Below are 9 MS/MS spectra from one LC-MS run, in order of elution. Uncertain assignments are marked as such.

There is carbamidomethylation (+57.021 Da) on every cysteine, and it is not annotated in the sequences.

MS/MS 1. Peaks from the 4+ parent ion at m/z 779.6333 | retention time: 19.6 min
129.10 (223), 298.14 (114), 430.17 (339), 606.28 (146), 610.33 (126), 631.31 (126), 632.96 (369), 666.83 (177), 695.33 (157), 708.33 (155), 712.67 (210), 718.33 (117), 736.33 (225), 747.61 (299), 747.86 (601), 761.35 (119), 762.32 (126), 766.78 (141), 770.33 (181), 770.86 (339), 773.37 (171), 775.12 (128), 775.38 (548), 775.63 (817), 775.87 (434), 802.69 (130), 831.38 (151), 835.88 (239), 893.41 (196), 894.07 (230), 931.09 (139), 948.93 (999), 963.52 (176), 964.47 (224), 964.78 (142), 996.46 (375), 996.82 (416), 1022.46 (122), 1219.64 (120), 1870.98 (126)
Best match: KPVLWSHDQKPECGEGQQPASEQPARR, probability 0.90
Matched intensity: 53% | Backbone bonds with an ion: 7 of 26 | Residues the ladder does not order: P2-V3, S6-D8, Q9-K10, P11-E12, C13-R27
Fragment ions:
b10^2+ 610.33
y17^3+ 632.96
y19^3+ 718.33
y26^4+ 747.61
y26^4+ isotope 747.86
parent-H2O^4+ 775.12
parent-NH3^4+ 775.38
parent-NH3^4+ isotope 775.63
y22^3+ 831.38
y15^2+ 835.88
y23^3+ 893.41
y24^3+ 931.09
y17^2+ 948.93
b8 963.52
y26^3+ 996.46
b10 1219.64

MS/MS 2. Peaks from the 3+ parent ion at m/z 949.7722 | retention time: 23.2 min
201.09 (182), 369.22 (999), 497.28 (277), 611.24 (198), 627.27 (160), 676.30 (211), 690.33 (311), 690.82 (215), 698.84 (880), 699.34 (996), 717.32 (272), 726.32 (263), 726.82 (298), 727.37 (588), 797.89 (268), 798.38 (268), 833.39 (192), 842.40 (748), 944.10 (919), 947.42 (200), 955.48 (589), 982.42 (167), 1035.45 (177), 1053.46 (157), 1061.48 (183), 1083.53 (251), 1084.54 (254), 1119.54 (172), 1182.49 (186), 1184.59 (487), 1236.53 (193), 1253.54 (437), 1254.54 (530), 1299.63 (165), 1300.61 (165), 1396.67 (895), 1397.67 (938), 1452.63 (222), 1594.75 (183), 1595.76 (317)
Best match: EAEGSHGEGKAEAPTPDTQLDTEQPPR, probability 0.99
Matched intensity: 87% | Backbone bonds with an ion: 15 of 26 | Residues the ladder does not order: E1-A2, E3-H6, G7-K10, P14-T15, T22-E23, P25-R27
Fragment ions:
b2 201.09
y3 369.22
y4 497.28
b6 611.24
b13^2+ 627.27
y12-NH3^2+ 690.33
y12^2+ 698.84
y12^2+ isotope 699.34
b15-H2O^2+ 717.32
b15^2+ 726.32
b15^2+ isotope 726.82
y6 727.37
y14^2+ 797.89
y7 842.40
parent-NH3^3+ 944.10
y8 955.48
b10 982.42
b11-H2O 1035.45
b11 1053.46
y9 1083.53
y9 isotope 1084.54
b12 1182.49
y10 1184.59
b13 1253.54
b13 isotope 1254.54
y11 1299.63
y12 1396.67
y12 isotope 1397.67
y14 1594.75
y14 isotope 1595.76

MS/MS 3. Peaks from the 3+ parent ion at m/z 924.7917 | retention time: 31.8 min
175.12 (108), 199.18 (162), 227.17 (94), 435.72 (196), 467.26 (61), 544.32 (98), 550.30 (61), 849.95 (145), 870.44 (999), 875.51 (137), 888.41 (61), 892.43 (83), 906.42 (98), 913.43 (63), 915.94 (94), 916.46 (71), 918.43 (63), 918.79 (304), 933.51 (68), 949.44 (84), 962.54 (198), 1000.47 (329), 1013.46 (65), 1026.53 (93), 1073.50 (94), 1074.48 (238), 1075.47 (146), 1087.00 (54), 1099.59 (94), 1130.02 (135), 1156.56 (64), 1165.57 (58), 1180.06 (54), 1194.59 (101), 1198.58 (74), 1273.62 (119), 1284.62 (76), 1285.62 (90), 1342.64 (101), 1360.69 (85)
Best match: SSGVEGRSQGEPLQSSSHSGAFLLAQR, probability 0.90
Matched intensity: 34% | Backbone bonds with an ion: 10 of 26 | Residues the ladder does not order: S1-Q9, G10-E11, P12-L13, G20-A21, L23-Q26
Fragment ions:
y1 175.12
y10^2+ 550.30
y16^2+ 849.95
y8 875.51
b9 888.41
parent-H2O^3+ 918.79
b19^2+ 949.44
y9 962.54
b21^2+ 1013.46
b11 1074.48
b22^2+ 1087.00
y10 1099.59
b13 1284.62
b13 isotope 1285.62
y13 1360.69

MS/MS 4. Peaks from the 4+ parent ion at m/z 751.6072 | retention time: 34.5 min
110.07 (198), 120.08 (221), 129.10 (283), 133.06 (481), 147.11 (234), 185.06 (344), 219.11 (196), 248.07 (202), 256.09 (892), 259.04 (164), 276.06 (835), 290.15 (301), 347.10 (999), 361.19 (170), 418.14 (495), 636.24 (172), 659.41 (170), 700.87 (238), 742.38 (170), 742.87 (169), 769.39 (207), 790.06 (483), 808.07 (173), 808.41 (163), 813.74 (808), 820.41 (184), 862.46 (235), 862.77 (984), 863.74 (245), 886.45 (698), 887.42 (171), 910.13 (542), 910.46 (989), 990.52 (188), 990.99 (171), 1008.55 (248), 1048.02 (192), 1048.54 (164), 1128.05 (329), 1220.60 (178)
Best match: DCAAFAICDQKSVHGTFSPDHGTLLQK, probability 0.99
Matched intensity: 66% | Backbone bonds with an ion: 13 of 26 | Residues the ladder does not order: D1-C2, Q10-V13, G15-S18, P19-H21, G22-Q26
Fragment ions:
Imm-H 110.07
Imm-F 120.08
y1-H2O 129.10
y1 147.11
internal-AF 219.11
a2 248.07
b2 276.06
internal-AAF 290.15
b3 347.10
internal-AAFA 361.19
b4 418.14
b6 636.24
y6 659.41
y13^2+ 700.87
y14^2+ 769.39
y21^3+ 790.06
y22^3+ 813.74
y23^3+ 862.77
y24^3+ 886.45
y25^3+ 910.13
y18^2+ 990.52
y9 1008.55
y19^2+ 1048.02
y20^2+ 1128.05

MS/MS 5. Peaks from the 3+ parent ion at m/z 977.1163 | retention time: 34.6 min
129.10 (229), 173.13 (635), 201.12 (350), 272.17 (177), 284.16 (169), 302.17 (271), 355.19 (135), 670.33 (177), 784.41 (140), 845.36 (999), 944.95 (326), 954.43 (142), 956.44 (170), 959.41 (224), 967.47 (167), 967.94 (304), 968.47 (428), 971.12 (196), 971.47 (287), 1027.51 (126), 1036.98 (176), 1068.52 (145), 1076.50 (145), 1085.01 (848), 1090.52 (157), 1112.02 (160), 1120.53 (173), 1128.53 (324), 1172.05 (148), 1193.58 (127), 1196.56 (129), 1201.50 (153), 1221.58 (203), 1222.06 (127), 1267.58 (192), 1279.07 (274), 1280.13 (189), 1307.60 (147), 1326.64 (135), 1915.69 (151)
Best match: SITADGESPPATKINMDDLQPNENEDK, probability 0.90
Matched intensity: 47% | Backbone bonds with an ion: 6 of 26 | Residues the ladder does not order: S1-I2, D5-E7, P9-Q20, P21-K27
Fragment ions:
y1-H2O 129.10
a2 173.13
b2 201.12
b3-H2O 284.16
b3 302.17
b4-H2O 355.19
y7 845.36
parent-H2O^3+ 971.12
y19-NH3^2+ 1076.50
y19^2+ 1085.01
y20^2+ 1128.53
y23^2+ 1279.07

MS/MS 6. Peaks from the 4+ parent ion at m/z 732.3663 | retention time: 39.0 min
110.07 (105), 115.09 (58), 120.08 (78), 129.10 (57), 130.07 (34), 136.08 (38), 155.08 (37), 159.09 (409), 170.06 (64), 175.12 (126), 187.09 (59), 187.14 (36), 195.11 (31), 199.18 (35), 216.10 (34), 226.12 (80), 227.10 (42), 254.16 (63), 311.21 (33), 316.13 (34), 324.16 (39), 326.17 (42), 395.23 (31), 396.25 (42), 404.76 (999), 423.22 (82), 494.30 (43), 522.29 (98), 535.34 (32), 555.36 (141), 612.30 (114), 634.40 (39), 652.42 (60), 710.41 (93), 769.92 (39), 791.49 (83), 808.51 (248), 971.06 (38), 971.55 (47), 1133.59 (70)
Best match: AAWEACCHPPEVVPGALSADPRPLAVR, probability 0.60
Fragment ions:
Imm-H 110.07
a2 115.09
internal-PG 155.08
Imm-W 159.09
y1 175.12
internal-PP 195.11
internal-PGA 226.12
internal-PE 227.10
internal-PR 254.16
internal-WE 316.13
internal-PPE 324.16
internal-PEV 326.17
y7-NH3^2+ 396.25
y7^2+ 404.76
internal-PPEV 423.22
internal-PPEVV 522.29
internal-PRPLA 535.34
y5 555.36
internal-PRPLAV 634.40
y14^2+ 710.41
y7-NH3 791.49
y7 808.51

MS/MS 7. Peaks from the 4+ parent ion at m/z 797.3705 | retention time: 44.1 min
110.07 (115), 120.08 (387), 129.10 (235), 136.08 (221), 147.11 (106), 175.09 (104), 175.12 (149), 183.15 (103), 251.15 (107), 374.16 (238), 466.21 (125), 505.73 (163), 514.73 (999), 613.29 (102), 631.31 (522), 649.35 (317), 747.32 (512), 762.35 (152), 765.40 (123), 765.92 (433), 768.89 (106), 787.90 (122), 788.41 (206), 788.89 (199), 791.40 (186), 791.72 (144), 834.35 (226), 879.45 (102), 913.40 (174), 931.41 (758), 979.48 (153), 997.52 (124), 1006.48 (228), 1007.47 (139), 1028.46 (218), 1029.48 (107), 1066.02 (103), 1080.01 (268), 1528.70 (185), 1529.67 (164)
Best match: MAPVHLPLSCYQMPKEEFPPSPECWR, probability 0.90
Matched intensity: 66% | Backbone bonds with an ion: 8 of 25 | Residues the ladder does not order: M1-L6, P7-M13, P14-E17, P22-W25
Fragment ions:
Imm-H 110.07
Imm-F 120.08
Imm-Y 136.08
a2 175.09
y1 175.12
internal-HL 251.15
y5^2+ 374.16
y7^2+ 466.21
y8-H2O^2+ 505.73
y8^2+ 514.73
internal-PKEEF 631.31
b6 649.35
y5 747.32
y6 834.35
y7-H2O 913.40
y7 931.41
b17^2+ 1006.48
y8 1028.46
b18^2+ 1080.01
b13 1528.70

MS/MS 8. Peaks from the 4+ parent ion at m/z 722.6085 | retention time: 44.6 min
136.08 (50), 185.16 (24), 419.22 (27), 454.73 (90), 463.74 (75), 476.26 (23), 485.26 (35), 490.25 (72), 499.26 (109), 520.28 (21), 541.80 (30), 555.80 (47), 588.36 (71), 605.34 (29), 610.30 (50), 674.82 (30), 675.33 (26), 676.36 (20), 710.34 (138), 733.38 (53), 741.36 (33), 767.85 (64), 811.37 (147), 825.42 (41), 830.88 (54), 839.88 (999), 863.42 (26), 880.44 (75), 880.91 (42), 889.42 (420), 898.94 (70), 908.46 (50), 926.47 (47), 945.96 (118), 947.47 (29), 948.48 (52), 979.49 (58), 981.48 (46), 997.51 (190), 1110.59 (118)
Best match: APLHSVGYTALVGSDAESWGWDLGRSR, probability 0.90
Matched intensity: 84% | Backbone bonds with an ion: 12 of 26 | Residues the ladder does not order: A1-V6, G7-Y8, S18-D22, L23-R27
Fragment ions:
Imm-Y 136.08
b9-H2O^2+ 454.73
b9^2+ 463.74
b10-H2O^2+ 490.25
b10^2+ 499.26
b11^2+ 555.80
y5 588.36
b6 605.34
y10^2+ 610.30
y11^2+ 674.82
y12^2+ 710.34
y13^2+ 767.85
y14^2+ 811.37
b8 825.42
y15-H2O^2+ 830.88
y15^2+ 839.88
y16^2+ 889.42
b9-H2O 908.46
b9 926.47
y17^2+ 945.96
b10-H2O 979.49
y18^2+ 981.48
b10 997.51
b11 1110.59

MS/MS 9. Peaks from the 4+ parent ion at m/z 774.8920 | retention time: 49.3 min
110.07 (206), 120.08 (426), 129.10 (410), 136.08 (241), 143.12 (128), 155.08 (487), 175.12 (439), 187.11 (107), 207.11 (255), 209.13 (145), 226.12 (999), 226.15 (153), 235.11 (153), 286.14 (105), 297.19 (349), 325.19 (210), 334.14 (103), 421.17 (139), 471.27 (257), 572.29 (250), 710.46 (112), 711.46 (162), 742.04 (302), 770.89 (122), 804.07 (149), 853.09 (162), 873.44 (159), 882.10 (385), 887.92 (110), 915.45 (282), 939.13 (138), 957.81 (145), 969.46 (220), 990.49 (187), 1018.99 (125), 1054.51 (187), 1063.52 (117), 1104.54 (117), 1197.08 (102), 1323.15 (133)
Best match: KPGAVSFADVAVYFSREEWGCLRPAQR, probability 0.90
Matched intensity: 73% | Backbone bonds with an ion: 8 of 26 | Residues the ladder does not order: K1-P2, G3-V5, A8-D9, V10-E18, W19-R23, P24-Q26
Fragment ions:
Imm-F 120.08
Imm-Y 136.08
internal-PG 155.08
y1 175.12
internal-VS 187.11
internal-SF-CO 207.11
b2-NH3 209.13
internal-PGA 226.12
b2 226.15
internal-SF 235.11
internal-ADV 286.14
internal-PGAV 325.19
internal-FAD 334.14
internal-SFAD 421.17
y4 471.27
y9^2+ 572.29
y18^3+ 742.04
y20^3+ 804.07
y21^3+ 853.09
b9 873.44
y22^3+ 882.10
y14-NH3^2+ 887.92
y25^3+ 957.81
y15-NH3^2+ 969.46
y16-NH3^2+ 1018.99
y17-NH3^2+ 1054.51
y20-NH3^2+ 1197.08

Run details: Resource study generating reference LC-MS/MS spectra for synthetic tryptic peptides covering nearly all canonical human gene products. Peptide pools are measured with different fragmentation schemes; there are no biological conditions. The sample: run type: standard. Dissociation method: HCD. Sample: chemically synthesised peptides.